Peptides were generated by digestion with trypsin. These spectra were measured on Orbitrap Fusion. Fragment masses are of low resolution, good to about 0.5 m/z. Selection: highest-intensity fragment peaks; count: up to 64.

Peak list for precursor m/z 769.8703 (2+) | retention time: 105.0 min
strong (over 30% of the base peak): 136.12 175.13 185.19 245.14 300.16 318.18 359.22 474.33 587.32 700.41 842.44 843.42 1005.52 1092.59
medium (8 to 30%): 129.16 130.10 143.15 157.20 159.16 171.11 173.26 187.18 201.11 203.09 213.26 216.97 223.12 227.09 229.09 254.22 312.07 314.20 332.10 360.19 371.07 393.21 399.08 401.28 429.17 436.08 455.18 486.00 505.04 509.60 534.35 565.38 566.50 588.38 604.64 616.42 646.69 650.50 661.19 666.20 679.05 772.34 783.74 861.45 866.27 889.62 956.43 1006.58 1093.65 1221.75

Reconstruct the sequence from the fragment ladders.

Converting the precursor at m/z 769.8703 (2+) to neutral mass gives 1537.726 Da.

y series read C-terminus first; origin at water plus a proton (19.018):
y1 175.13: +156.11 = R
y3 359.22: +184.09 = a gap that fits A + L/I, or P + S (order open)
y4 474.33: +115.11 = D
y5 587.32: +112.99 = L/I
y6 700.41: +113.09 = L/I
y8 842.44: +142.03 = perhaps A + A
y9 1005.52: +163.08 = Y
y10 1092.59: +87.07 = S
y11 1221.75: +129.16 = E
Between the last y ion and the whole peptide (MH+): 316.98 = a gap that fits M + W (order open)

The b ladder begins at 1.007 (a proton) and is read from the N-terminus:
b2 203.09: +202.08 = a gap that fits A + M, or D + S, or T + T (order open)
b3 318.18: +115.09 = D

So far the sequence reads {202.08}DESY{142.03}LLD{184.09}R, with masses in place of the unread parts. L = Leu or Ile.

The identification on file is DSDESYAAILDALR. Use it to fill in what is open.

- DS: calculated 202.059, observed 202.08
- AA: calculated 142.074, observed 142.03
- AL: calculated 184.121, observed 184.09
Total: 1537.726 Da calculated, 1537.726 Da from the precursor.

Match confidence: very high, 99%
Peak assignments: y1+ (175.13); y3+ (359.22); y4+ (474.33); y5+ (587.32); y6+ (700.41); y8+ (842.44); y9+ (1005.52); y10+ (1092.59); y11+ (1221.75); b2+ (203.09); b3+ (318.18); b3-H2O+ (300.16); b4-H2O+ (429.17); immonium Y (136.12); y3+ isotope (360.19); y5+ isotope (588.38); y8+ isotope (843.42); y9+ isotope (1006.58); y10+ isotope (1093.65)